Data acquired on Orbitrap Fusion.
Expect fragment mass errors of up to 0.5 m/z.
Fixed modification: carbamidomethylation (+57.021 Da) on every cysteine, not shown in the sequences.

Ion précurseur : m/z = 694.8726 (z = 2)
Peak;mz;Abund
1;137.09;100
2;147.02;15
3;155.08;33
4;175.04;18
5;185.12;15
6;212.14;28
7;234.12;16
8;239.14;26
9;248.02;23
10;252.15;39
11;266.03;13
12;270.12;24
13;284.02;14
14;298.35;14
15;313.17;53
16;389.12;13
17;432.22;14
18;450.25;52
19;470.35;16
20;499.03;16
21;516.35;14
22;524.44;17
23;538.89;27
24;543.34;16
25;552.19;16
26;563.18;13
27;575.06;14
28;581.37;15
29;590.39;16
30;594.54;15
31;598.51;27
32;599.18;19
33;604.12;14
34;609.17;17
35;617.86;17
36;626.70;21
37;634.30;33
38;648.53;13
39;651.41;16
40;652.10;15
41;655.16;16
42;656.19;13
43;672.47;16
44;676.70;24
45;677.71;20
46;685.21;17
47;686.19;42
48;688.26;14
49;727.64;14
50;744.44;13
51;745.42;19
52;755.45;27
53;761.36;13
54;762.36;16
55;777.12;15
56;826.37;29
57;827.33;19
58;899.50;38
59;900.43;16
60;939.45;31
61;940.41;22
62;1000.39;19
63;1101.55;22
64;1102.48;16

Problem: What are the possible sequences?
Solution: SSLTTHQAIHTGK[Label:13C(6)15N(2)]
Conf.: 99%

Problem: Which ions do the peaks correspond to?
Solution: 155.08: y1, 212.14: y2, 313.17: y3, 450.25: y4, 563.18: y5, 634.30: y6, 762.36: y7, 899.50: y8, 1000.39: y9, 1101.55: y10, 651.41: y12++, 175.04: b2, 389.12: b4, 755.45: b7, 826.37: b8, 939.45: b9, 137.09: y1-H2O, 432.22: y4-H2O, 744.44: y7-H2O, 745.42: y7-NH3, 270.12: b3-H2O, 147.02: a2, 686.19: p-H2O++, 827.33: b8 13C, 900.43: y8 13C, 940.41: b9 13C, 1102.48: y10 13C

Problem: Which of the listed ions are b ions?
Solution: b2, b4, b7, b8 and b9.